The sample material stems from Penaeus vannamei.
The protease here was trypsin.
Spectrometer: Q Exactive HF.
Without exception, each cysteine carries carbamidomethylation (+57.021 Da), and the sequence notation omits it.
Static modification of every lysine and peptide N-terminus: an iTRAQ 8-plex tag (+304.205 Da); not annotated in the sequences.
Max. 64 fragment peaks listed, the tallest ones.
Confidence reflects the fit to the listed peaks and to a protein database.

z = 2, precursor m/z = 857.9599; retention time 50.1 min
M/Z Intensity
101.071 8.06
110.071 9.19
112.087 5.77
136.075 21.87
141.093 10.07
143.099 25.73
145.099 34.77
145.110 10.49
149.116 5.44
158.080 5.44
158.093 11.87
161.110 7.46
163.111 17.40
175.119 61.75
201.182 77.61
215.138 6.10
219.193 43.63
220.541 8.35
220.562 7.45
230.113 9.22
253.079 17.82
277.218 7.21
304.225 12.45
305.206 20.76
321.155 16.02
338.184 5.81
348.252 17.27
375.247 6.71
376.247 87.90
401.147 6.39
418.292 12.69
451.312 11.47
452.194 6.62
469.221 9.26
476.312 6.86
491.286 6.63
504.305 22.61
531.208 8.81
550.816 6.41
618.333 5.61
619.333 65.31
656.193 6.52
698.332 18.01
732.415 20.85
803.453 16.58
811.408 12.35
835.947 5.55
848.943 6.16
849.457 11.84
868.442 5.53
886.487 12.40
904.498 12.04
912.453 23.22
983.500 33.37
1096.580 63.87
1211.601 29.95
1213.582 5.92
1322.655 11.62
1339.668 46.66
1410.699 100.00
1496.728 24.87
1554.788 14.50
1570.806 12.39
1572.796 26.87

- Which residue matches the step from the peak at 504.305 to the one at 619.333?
  Gap of 115.028 observed, consistent with residue mass 115.027 for aspartate (D).

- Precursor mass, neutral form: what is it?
  That works out to 1713.905 Da: (m/z − 1.00728) × 2.

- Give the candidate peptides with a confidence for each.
  AQDLATLTQMYR
Match confidence: very high

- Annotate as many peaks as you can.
  - 175.119: y(1)
- 338.184: y(2)
- 469.221: y(3)
- 698.332: y(5)
- 811.408: y(6)
- 912.453: y(7)
- 983.500: y(8)
- 1096.580: y(9)
- 1211.601: y(10)
- 1339.668: y(11)
- 376.247: b(1)
- 504.305: b(2)
- 619.333: b(3)
- 732.415: b(4)
- 803.453: b(5)
- 904.498: b(6)
- 158.093: y(1)-NH3
- 321.155: y(2)-NH3
- 452.194: y(3)-NH3
- 1322.655: y(11)-NH3
- 886.487: b(6)-H2O
- 348.252: a(1)
- 476.312: a(2)
- 848.943: precursor-H2O 2+
- 215.138: int. TL
- 230.113: int. TQ
- 101.071: immonium Q
- 112.087: immonium R-NH3
- 136.075: immonium Y

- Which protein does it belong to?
  Putative epoxide hydrolase 4 (C7M84_014807, A0A3R7PHY9), residues 221 to 232.

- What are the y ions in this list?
  y1, y2, y3, y5, y6, y7, y8, y9, y10 and y11.